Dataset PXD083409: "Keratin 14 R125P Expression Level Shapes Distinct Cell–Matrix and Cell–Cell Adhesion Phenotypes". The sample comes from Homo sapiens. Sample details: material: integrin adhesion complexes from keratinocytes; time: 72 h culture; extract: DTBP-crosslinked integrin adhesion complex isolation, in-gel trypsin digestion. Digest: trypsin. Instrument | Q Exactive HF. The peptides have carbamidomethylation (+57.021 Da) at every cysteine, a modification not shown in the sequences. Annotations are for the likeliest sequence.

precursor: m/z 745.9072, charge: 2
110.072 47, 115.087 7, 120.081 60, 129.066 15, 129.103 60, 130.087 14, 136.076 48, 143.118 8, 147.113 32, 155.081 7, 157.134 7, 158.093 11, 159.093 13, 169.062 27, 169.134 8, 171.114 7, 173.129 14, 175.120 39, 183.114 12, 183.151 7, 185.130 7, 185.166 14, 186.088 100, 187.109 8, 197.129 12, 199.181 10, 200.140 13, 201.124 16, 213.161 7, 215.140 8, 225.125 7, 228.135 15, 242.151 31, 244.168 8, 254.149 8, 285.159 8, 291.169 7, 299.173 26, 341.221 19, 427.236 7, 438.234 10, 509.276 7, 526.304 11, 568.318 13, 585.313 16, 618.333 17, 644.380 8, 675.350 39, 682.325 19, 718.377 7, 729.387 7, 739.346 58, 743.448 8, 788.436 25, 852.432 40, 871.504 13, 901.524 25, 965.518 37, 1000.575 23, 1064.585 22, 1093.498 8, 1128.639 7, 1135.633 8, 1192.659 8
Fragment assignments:
mz,ion
147.113,y1 +K
291.169,y3 +SG
438.234,y4 +F
682.325,y6 +PM[Oxidation]
739.346,y7 +G
852.432,y8 +L
965.518,y9 +I
1064.585,y10 +V
1192.659,y11 +Q
186.088,b2 +GQ
299.173,b3 +I
427.236,b4 +Q
526.304,b5 +V
129.103,y1-H2O
130.087,y1-NH3
187.109,y2-NH3
675.350,y7-CH4SO
788.436,y8-CH4SO
901.524,y9-CH4SO
1128.639,y11-CH4SO
169.062,b2-NH3
509.276,b5-NH3
158.093,a2
143.118,int(LG-CO)
155.081,int(GP)
171.114,int(LG)
185.166,int(VI-CO)
200.140,int(QV-CO)
213.161,int(VI)
228.135,int(QV)
242.151,int(QI)
341.221,int(IQV)
120.081,F immonium
First choice: GQIQVILGPM[Oxidation]FSGK
Probability: 0.99
Monoisotopic mass: 1489.7963 Da
Intensity explained: 65%
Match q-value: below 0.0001
Protein match: Thymidine kinase, cytosolic (TK1, P04183)
Measured neutral mass: 1489.800 Da
Order not fixed by the main ion series: G1-Q2, P9-M10, S12-G13